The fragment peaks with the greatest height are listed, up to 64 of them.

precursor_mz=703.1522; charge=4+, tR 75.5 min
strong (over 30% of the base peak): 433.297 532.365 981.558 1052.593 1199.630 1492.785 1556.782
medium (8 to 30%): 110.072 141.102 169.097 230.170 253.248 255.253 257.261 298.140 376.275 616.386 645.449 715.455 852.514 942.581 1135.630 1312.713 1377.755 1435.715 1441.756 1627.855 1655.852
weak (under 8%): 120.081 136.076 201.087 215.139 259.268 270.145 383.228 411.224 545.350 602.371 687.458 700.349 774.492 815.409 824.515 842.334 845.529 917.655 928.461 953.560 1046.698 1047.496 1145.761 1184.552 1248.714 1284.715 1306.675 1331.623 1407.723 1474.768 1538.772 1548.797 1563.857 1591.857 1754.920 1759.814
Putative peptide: [TMT6plex]-TLTAVHEAM[Oxidation]LEDVVLPAEIVGK[TMT6plex], 99%
Modifications: a TMT 6/10/11-plex tag on the N-terminus, oxidation on M9 and a TMT 6/10/11-plex tag on K22; Error: +3.0 ppm; Share of listed intensity explained: 82%; Cleavages seen: 19 of 21; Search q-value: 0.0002; Neutral mass: 2808.580 Da
Ions assigned:
- b12, 1556.782
- b9, 1199.630
- y2, 433.297
- b8, 1052.593
- b12-CH4SO, 1492.785
- b7, 981.558
- y3, 532.365
- b13, 1655.852
- b5, 715.455
- b6, 852.514
- int(PAE), 298.140
- b9-CH4SO, 1135.630
- b11, 1441.756
- int(PA), 169.097
- b10, 1312.713
- tag ion, 230.170
- y1, 376.275
- b4, 616.386
- a13, 1627.855
- immonium H, 110.072
- int(PA-CO), 141.102
- y4, 645.449
- y7, 942.581
- b11-CH4SO, 1377.755
- b12-H2O, 1538.772
- b14, 1754.920
- int(LPAE), 411.224
- a10, 1284.715
- y5, 774.492
- a7, 953.560
- b13-CH4SO, 1591.857
- y6, 845.529
- b10-CH4SO, 1248.714
- b3, 545.350
- int(LT), 215.139
- a5, 687.458
- a6, 824.515
- int(EA), 201.087

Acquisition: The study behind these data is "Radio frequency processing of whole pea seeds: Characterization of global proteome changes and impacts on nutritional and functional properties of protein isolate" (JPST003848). Organism: Lathyrus oleraceus subsp. oleraceus. The sample: material: seed protein isolate. For digestion, trypsin was used. The instrument in this experiment was Q Exactive.